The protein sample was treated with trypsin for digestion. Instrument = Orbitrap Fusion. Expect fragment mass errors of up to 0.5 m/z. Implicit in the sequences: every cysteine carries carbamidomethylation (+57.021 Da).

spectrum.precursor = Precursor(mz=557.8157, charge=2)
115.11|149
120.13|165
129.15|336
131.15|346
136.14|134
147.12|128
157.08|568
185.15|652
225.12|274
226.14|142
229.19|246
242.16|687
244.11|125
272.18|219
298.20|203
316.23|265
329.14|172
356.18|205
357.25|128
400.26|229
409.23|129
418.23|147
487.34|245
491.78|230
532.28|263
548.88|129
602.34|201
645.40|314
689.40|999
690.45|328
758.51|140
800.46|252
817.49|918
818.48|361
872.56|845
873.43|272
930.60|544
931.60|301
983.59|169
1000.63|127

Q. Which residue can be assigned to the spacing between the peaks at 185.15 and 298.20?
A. Gap of 113.05 observed, consistent with residue mass 113.08 for leucine or isoleucine (L/I).

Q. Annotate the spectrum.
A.
ion	m/z
y4	487.34
y5 +D	602.34
y6 +S	689.40
y7 +Q	817.49
y8 +L	930.60
b2 +AL	185.15
b3 +L	298.20
y7-NH3	800.46
y7-H2O^2+	400.26
a2 or y1-H2O	157.08
b4-NH3 or y7^2+	409.23
p-H2O^2+	548.88
y6 isotope	690.45
y7 isotope	818.48
y8 isotope	931.60

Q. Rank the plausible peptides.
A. ALLQSDVNVR
Confidence: 99%

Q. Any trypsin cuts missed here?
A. No missed cleavages.

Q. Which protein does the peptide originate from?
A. Signal recognition particle 54 kDa protein (srp54, A9A214), residues 37 to 46.